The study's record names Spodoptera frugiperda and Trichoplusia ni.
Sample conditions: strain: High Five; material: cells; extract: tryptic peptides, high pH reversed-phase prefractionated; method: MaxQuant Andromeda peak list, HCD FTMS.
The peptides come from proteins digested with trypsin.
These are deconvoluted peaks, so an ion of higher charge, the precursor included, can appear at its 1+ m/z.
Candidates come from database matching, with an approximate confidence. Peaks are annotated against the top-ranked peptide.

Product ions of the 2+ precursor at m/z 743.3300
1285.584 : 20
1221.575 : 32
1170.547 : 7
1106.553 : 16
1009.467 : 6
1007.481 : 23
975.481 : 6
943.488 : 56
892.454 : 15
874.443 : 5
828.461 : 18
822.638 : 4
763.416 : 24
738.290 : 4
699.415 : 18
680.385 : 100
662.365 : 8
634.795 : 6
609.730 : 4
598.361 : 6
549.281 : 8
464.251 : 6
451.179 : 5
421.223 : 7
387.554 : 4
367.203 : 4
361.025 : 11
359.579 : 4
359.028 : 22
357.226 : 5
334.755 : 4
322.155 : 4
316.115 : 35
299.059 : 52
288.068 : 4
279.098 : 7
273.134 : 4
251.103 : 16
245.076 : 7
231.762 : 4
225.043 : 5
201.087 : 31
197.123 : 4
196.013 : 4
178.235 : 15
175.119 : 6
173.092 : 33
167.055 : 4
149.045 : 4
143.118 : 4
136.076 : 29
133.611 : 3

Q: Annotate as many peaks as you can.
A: y1 +R (175.119), y2 +M[Oxidation] (322.155), y3 +V (421.223), y4 +Q (549.281), y5 +L (662.365), y6 +T (763.416), y7 +E (892.454), y8 +D (1007.481), y9 +Y (1170.547), y10 +D (1285.584), b2 +AE (201.087), b3 +D (316.115), y3-64 (357.226), y6-64 (699.415), y7-64 (828.461), y7-18 (874.443), y8-64 (943.488), y9-64 (1106.553), y10-64 (1221.575), a2 (173.092), Y immonium (136.076)

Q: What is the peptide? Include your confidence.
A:
1) AEDYDETLQVM[Oxidation]R [high]

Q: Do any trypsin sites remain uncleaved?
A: None present.